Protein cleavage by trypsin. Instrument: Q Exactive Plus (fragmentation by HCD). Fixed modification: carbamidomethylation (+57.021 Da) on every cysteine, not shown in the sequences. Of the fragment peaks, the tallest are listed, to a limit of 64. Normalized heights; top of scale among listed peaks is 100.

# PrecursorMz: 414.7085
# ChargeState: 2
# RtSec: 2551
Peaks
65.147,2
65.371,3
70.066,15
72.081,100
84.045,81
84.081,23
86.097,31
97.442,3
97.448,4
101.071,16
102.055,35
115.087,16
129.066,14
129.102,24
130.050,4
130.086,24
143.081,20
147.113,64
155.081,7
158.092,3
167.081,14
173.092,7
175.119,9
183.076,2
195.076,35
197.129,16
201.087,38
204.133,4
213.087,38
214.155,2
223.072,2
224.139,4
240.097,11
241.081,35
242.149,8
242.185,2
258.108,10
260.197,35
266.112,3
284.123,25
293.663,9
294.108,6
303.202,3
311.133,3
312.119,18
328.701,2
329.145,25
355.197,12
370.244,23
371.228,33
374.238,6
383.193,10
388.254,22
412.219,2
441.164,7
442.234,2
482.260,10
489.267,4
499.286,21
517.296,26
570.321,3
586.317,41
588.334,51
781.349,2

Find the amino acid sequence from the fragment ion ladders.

The uncharged mass of the precursor at m/z 414.7085 (2+) is 827.402 Da.

y ions: C-terminus first, starting mass water plus a proton (19.018):
y1 147.113: +128.095 = K
y2 260.197: +113.084 = L/I
y3 388.254: +128.057 = Q
y4 517.296: +129.042 = E
y5 588.334: +71.038 = A
Remaining mass between the last y ion and MH+: 240.08 = an unread stretch

Here is the b series, read from the N-terminus and starting from a proton (1.007):
b? 241.081: +240.074 = an unread stretch
b? 312.119: +71.038 = A
b? 441.164: +129.045 = E
Last b -> MH+ - H2O (whole peptide): 369.24 = an unread stretch

These steps get as far as <gap 240.074>AEQLK, leaving the gaps open. Read L as L or I.

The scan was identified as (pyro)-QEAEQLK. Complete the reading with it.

The gap of 240.074 is (pyro)-QE, calculated 240.075.
The whole peptide comes to 827.402 Da, against 827.402 measured.

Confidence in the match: confident, 99%
What each peak is: y1 (147.11); y2 (260.20); y3 (388.25); y4 (517.30); y5 (588.33); b2 (241.08); b3 (312.12); b4 (441.16); y1-H2O (129.10); y1-NH3 (130.09); y2-H2O (242.19); y3-H2O (370.24); y3-NH3 (371.23); y4-H2O (499.29); y5-H2O (570.32); b2-H2O (223.07); b3-H2O (294.11); a1 (84.05); a2 (213.09); a3 (284.12); int(EA-CO) (173.09); int(EA-H2O) (183.08); int(EA) (201.09); int(EQ-H2O) (240.10); int(EQ) (258.11); int(AEQ-H2O) (311.13); int(AEQ) (329.15); imm K-NH3 (84.08); imm L/I (86.10); imm Q (101.07); imm E (102.06)
Another precursor seems to contribute: AAVPDAVGK (2+), giving b2 (143.08); y2 (204.13); b3 (242.15); y3 (303.20); y4 (374.24); y5 (489.27); y6 (586.32)